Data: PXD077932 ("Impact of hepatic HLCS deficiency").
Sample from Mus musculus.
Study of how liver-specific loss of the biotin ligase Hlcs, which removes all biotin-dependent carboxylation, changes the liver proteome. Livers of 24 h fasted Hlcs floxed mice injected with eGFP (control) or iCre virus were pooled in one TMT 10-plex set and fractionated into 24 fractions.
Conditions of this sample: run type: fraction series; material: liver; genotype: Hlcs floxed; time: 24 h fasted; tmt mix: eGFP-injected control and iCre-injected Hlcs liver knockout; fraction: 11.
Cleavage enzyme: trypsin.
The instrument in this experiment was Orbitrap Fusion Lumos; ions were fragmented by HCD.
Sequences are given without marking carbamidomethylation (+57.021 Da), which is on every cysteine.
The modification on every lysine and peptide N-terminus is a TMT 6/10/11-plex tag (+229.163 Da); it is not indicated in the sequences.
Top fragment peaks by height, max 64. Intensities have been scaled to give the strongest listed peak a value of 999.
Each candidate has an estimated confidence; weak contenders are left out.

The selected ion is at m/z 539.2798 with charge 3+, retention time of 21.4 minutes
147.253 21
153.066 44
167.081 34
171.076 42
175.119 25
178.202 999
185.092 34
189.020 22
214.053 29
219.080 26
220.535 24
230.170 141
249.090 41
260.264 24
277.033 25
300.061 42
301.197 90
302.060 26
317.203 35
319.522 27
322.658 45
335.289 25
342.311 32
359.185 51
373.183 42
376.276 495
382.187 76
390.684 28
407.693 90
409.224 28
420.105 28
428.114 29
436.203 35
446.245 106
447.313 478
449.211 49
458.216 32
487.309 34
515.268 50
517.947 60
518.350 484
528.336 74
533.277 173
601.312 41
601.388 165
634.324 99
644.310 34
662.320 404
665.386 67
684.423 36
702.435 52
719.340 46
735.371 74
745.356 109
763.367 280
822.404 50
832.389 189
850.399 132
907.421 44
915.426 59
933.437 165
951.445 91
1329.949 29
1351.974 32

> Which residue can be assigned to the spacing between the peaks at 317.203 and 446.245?
Observed difference: 129.042. Matching residue: glutamate (E). Residue mass: 129.043.

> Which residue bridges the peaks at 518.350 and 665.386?
The peaks are 147.036 apart, matching methionine (M) with oxidation with residue mass 147.035.

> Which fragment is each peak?
376.276 y1
447.313 y2
518.350 y3
665.386 y4
317.203 b1
446.245 b2
533.277 b3
662.320 b4
763.367 b5
850.399 b6
951.445 b7
601.388 y4-CH4SO
702.435 y5-CH4SO
515.268 b3-H2O
644.310 b4-H2O
745.356 b5-H2O
832.389 b6-H2O
933.437 b7-H2O
634.324 a4
735.371 a5
822.404 a6
517.947 parent-CH4SO^3
219.080 int. M(ox)A
249.090 int. TM(ox)
230.170 tag ion

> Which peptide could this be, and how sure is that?
SESETSTM(ox)AAK - very strong, 99%

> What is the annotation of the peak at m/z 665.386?
The peak at m/z 665.386 is the ion y4, which here means the last 4 residues (MAAK), charge 1+.

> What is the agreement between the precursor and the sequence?
With a calculated m/z of 539.2798, the error comes to 0.0 ppm.

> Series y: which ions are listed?
y1, y2, y3 and y4.